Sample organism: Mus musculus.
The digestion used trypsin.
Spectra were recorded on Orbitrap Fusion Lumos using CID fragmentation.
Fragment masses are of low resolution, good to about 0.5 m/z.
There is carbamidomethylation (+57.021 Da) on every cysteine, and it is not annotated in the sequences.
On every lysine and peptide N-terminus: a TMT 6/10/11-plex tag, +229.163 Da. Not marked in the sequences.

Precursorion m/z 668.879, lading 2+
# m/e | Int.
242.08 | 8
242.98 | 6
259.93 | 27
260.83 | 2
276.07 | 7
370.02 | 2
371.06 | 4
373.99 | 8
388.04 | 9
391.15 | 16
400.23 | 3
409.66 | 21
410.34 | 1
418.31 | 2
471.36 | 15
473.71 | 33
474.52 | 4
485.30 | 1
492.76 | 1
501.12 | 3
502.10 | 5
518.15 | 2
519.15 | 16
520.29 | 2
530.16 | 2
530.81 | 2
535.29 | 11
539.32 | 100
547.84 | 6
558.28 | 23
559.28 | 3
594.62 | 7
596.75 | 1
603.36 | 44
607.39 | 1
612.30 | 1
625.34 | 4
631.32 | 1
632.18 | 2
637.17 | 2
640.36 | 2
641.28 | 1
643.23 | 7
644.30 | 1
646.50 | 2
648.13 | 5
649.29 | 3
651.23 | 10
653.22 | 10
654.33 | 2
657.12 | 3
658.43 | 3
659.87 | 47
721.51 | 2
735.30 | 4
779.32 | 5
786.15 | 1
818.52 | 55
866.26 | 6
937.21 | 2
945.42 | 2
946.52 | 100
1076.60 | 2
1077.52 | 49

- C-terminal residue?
  L/I, leucine or isoleucine.

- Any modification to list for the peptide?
  No modifications to list.

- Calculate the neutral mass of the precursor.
  Take the m/z, subtract 1.00728, multiply what remains by 2, and you get 1335.743 Da.

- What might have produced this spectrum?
  * GLASLFQMQL, probability 99%

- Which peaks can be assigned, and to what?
  242.08 is y2-H2O, 259.93 is y2, 373.99 is y3-NH3, 391.15 is y3, 400.23 is b2, 471.36 is b3, 501.12 is y4-H2O, 502.10 is y4-NH3, 519.15 is y4, 520.29 is y4 isotope, 530.16 is a4, 558.28 is b4, 559.28 is b4 isotope, 653.22 is b5-H2O, 654.33 is b5-H2O isotope, 659.87 is prec-H2O++, 779.32 is y6, 818.52 is b6, 866.26 is y7, 946.52 is b7, 1077.52 is b8

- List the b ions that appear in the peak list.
  b2, b3, b4, b6, b7 and b8.

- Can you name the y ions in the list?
  y2, y3, y4, y6 and y7.

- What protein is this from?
  Microsomal triglyceride transfer protein large subunit (Mttp, O08601), residues 151 to 160.

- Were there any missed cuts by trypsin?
  No missed cleavages.